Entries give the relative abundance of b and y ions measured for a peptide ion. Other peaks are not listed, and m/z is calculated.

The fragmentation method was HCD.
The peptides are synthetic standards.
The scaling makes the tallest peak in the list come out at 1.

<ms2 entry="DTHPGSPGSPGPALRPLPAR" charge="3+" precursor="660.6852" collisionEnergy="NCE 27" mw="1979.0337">
<productMz>175.12 354.14 451.19 508.22 553.35 572.85 595.25 616.37 644.88 693.40 736.92 765.43 813.96 836.35 882.49 903.47</productMz>
<y>0.016 0.233 0.009 0.008 0.009 0.019 0.033 0.010 0.011 0.139 0.018 0.113 1.000 0.007 0.005 0.010</y>
<ann>"y1" "b3" "b4" "b5" "y5" "y11²⁺" "b6" "y12²⁺" "y13²⁺" "y14²⁺" "y15²⁺" "y16²⁺" "y17²⁺" "b9" "y18²⁺" "b19²⁺"</ann>
</ms2>

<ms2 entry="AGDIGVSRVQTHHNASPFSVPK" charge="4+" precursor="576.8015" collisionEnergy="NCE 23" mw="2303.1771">
<productMz>129.07 147.11 244.09 244.17 337.70 357.18 414.20 513.27 515.26 542.28 544.27 576.62 597.98 611.32 631.00 650.01 661.34 674.39 687.70 725.37 726.05 736.87 745.05 756.40 815.91</productMz>
<y>0.015 0.005 0.047 0.013 0.005 0.018 0.005 0.011 0.005 0.004 0.012 1.000 0.022 0.003 0.020 0.258 0.004 0.011 0.058 0.008 0.076 0.006 0.073 0.007 0.011</y>
<ann>"b2" "y1" "b3" "y2" "y6²⁺" "b4" "b5" "b6" "b15³⁺" "y10²⁺" "b16³⁺" "b17³⁺" "y16³⁺" "b12²⁺" "y17³⁺" "y18³⁺" "y12²⁺" "y6" "y19³⁺" "y13²⁺" "y20³⁺" "b14²⁺" "y21³⁺" "b8" "b16²⁺"</ann>
</ms2>

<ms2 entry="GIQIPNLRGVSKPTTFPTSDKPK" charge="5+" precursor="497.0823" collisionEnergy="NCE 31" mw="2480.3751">
<productMz>147.11 171.11 244.17 258.14 299.17 372.26 386.71 460.25 475.28 478.59 487.29 574.32 609.82 658.37 675.37 690.72 772.42 919.49</productMz>
<y>0.153 0.375 0.293 0.030 0.286 0.115 0.392 0.092 0.037 0.091 0.057 0.575 0.136 0.086 0.310 1.000 0.537 0.051</y>
<ann>"y1" "b2" "y2" "y7³⁺" "b3" "y3" "y7²⁺" "y8²⁺" "b9²⁺" "y13³⁺" "y4" "y5" "y11²⁺" "y18³⁺" "y6" "y19³⁺" "y7" "y8"</ann>
</ms2>